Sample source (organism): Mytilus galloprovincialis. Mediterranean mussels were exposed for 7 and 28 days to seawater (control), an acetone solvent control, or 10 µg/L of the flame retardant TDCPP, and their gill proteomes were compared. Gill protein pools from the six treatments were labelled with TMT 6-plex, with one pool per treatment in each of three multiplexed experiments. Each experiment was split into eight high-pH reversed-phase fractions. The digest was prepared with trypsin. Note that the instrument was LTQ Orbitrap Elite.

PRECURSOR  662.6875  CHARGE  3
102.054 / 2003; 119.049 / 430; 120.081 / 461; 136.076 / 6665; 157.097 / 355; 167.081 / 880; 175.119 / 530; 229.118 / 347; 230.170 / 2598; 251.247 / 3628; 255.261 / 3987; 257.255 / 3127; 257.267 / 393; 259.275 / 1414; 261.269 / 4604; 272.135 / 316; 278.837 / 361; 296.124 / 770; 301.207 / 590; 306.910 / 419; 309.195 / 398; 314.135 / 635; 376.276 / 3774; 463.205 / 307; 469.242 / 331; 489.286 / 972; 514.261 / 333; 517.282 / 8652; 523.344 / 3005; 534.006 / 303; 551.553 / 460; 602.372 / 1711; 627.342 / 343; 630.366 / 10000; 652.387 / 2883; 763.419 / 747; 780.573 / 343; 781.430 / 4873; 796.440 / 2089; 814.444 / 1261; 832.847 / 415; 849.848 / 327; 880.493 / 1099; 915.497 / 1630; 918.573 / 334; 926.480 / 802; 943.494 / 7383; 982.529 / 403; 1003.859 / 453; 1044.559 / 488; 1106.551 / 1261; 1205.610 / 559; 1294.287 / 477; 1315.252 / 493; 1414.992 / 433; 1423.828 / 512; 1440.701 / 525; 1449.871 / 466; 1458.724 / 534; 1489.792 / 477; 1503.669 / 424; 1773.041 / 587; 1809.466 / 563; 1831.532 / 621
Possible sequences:
  [TMT6plex]-ASEIPSEYVEEFK[TMT6plex] | secure
Modifications: a TMT 6/10/11-plex tag on the N-terminus and a TMT 6/10/11-plex tag on K13; Elemental formula: C85[13C]8H142N16[15N]2O29; Theoretical neutral mass: 1985.0399 Da; Mass error: +0.4 ppm; Bonds covered: 10 of 12; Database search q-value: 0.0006; Source protein: Uncharacterized protein (MGAL_10B077548, A0A8B6G9E9); Residues whose order the peaks leave open: S2-E3, P5-S6
Peak identities:
- Imm-E, 102.05
- Imm-F, 120.08
- Imm-Y, 136.08
- VE internal, 229.12
- tag ion, 230.17
- PSE-H2O internal, 296.12
- b1, 301.21
- PSE internal, 314.14
- y1, 376.28
- a3, 489.29
- b3, 517.28
- y2, 523.34
- a4, 602.37
- b4, 630.37
- y3, 652.39
- y4-H2O, 763.42
- y4, 781.43
- b6-H2O, 796.44
- b6, 814.44
- y5, 880.49
- a7, 915.50
- b7, 943.49
- b8, 1106.55